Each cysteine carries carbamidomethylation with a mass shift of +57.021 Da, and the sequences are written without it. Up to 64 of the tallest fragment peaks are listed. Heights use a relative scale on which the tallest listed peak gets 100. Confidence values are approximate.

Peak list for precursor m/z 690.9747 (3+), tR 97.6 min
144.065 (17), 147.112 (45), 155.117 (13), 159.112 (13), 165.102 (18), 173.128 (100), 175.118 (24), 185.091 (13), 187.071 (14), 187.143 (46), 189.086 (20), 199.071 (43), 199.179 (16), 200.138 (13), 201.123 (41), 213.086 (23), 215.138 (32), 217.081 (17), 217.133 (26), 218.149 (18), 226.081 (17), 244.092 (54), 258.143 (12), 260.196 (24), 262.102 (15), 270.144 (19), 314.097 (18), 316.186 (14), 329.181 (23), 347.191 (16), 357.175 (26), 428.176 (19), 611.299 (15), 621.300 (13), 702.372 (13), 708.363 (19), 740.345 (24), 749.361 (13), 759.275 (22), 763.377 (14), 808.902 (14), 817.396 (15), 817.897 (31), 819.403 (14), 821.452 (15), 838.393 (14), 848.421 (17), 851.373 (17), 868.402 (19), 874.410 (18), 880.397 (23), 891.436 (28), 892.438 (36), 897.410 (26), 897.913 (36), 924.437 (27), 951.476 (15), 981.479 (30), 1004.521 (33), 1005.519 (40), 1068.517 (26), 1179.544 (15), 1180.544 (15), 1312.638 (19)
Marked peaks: y1 at 147.11, y2 at 218.15, y3 at 347.19, y5 at 611.30, y6 at 740.35, y7 at 868.40, y8 at 981.48, y9 at 1068.52, y11 at 1312.64, b2 at 217.08, b7 at 759.28, y2-H2O at 200.14, y2-NH3 at 201.12, y3-H2O at 329.18, y7-NH3 at 851.37, b2-H2O at 199.07, b3-H2O at 314.10, a2 at 189.09, internal PDSQ at 428.18
Match: DTDPDSQPFSLQETYEAK
P(correct): 99%
Monoisotopic mass: 2069.9066 Da; Precursor error: -2.1 ppm; Explained intensity: 30%; Bond coverage: 10 of 17; Protein: Septin (SEPTIN8, A0A671YAC4); Residues: 312-329; Neutral mass: 2069.902 Da; Order not fixed by the main ion series: D1-T2, D3-Q7, P8-F9, T14-Y15

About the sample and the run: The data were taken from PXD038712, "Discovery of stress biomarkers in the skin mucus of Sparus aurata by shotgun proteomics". Material from Sparus aurata was analysed. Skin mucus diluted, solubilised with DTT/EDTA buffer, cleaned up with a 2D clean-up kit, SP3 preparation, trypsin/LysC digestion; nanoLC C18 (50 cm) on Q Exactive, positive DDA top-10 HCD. The sample: material: skin mucus; treatment: hypoxia. Cleavage enzyme: trypsin. The instrument in this experiment was Q Exactive.